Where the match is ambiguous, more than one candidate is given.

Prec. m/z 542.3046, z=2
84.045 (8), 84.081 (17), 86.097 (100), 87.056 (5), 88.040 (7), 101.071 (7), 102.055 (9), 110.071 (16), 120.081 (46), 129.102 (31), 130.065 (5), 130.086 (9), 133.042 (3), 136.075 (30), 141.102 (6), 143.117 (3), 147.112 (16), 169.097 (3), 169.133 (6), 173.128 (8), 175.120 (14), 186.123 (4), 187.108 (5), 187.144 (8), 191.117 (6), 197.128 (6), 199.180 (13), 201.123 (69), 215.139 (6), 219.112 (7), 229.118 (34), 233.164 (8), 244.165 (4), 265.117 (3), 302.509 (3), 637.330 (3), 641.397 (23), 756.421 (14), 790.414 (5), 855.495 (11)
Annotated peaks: 147.112 -> y1 +K, 641.397 -> y6, 756.421 -> y7 +D, 855.495 -> y8 +V, 229.118 -> b2 +DL, 129.102 -> y1-H2O, 130.086 -> y1-NH3, 88.040 -> a1, 201.123 -> a2, 84.081 -> immonium K-NH3, 86.097 -> immonium L/I, 87.056 -> immonium N
What it could be:
- DLVDPNVALK [0.90]
Formula: C48H82N12O16; Precursor mass error: -2.3 ppm; Intensity explained: 58%; Bond coverage: 4 of 9; Protein match: Motile sperm domain-containing protein 2 (A0A7M6UF45); Residues: 219-228; Organism: Nasonia vitripennis; Precursor neutral mass: 1082.595 Da

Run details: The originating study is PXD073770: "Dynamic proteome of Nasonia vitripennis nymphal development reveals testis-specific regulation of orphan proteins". The origin of the sample is Nasonia vitripennis. Digestion: trypsin. MS/MS acquired on Q Exactive HF.